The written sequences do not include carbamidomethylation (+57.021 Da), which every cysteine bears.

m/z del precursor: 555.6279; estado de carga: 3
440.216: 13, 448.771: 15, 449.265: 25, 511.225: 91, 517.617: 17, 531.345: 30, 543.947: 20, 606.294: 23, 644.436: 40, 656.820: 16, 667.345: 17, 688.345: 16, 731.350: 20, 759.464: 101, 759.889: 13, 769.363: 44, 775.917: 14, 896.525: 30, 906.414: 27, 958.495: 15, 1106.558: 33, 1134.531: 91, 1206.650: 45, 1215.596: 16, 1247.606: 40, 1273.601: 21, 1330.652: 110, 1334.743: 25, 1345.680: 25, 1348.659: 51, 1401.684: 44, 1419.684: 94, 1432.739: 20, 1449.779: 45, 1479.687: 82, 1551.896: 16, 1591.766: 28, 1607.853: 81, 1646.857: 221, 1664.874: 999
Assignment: GGTDKFYHDLITAVK
Estimated probability: 99%
Chemical formula: C76H117N19O23
Calculated monoisotopic mass: 1663.8570 Da
Error: +2.9 ppm
Intensity explained: 78%
Measured neutral mass: 1663.862 Da
Assignments: y5 = 531.345, y6 = 644.436, y7 = 759.464, y8 = 896.525, y8++ = 448.771, y10 = 1206.650, y11 = 1334.743, y12 = 1449.779, y13++ = 775.917, y13+++ = 517.617, y14 = 1607.853, b6 = 606.294, b7 = 769.363, b8 = 906.414, b9++ = 511.225, b10 = 1134.531, b11 = 1247.606, b12 = 1348.659, b13 = 1419.684, b14++ = 759.889, y12-NH3 = 1432.739, b12-H2O = 1330.652, b13-H2O = 1401.684, precursor = 1664.874

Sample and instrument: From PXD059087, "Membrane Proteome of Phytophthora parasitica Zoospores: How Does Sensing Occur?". Sampled organism(s): Phytophthora nicotianae. Cleaved with trypsin. Tandem mass spectra were obtained on timsTOF Pro.